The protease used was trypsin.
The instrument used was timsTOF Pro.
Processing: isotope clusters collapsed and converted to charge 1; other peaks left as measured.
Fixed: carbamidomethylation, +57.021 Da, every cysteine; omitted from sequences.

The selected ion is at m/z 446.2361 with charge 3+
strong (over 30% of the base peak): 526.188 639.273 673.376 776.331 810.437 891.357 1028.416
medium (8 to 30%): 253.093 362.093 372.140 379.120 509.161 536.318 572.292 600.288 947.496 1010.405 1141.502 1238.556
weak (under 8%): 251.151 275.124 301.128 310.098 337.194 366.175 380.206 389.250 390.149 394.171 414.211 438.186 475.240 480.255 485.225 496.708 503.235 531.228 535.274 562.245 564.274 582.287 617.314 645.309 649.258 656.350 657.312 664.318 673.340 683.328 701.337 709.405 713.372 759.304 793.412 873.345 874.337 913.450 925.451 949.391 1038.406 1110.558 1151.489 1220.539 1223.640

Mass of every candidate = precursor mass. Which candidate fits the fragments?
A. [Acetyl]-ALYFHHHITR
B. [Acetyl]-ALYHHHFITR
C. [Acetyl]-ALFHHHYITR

It's B: [Acetyl]-ALYHHHFITR. b and y ions matched in the spectrum: 4 for A, 9 for B and 3 for C.

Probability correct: 0.99
Fragment annotation: [(673.376, "y5"), (810.437, "y6"), (536.318, "y4"), (947.496, "y7"), (1110.558, "y8"), (656.350, "y5-NH3"), (389.250, "y3"), (664.318, "b5"), (337.194, "y5²⁺"), (793.412, "y6-NH3"), (1223.640, "y9")]